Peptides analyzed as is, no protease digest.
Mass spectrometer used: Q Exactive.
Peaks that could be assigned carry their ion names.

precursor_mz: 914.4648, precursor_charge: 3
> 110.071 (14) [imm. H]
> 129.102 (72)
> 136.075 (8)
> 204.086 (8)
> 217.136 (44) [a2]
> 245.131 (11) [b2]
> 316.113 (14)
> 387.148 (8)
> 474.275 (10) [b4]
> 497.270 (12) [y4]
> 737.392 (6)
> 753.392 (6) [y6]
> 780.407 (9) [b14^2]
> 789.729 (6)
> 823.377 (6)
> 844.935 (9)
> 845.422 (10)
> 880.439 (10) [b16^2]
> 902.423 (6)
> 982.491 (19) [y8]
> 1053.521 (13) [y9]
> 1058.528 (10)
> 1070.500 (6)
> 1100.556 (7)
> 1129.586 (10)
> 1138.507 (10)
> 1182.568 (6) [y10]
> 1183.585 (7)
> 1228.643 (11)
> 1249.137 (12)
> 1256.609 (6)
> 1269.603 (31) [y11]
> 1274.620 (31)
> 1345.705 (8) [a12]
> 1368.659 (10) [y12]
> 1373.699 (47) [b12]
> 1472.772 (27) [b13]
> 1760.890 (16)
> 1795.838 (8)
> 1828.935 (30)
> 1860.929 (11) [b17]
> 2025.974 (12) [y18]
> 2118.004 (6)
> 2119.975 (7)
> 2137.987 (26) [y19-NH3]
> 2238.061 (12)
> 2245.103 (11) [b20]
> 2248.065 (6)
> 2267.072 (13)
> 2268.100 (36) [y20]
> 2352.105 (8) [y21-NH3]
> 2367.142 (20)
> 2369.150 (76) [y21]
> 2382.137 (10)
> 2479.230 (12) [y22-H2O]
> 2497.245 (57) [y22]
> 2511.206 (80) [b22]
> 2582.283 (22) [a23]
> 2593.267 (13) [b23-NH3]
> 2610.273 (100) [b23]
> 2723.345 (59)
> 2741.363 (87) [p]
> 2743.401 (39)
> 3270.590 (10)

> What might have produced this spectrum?
MIKTIETRDGEVVSEATQQQHEVL 99%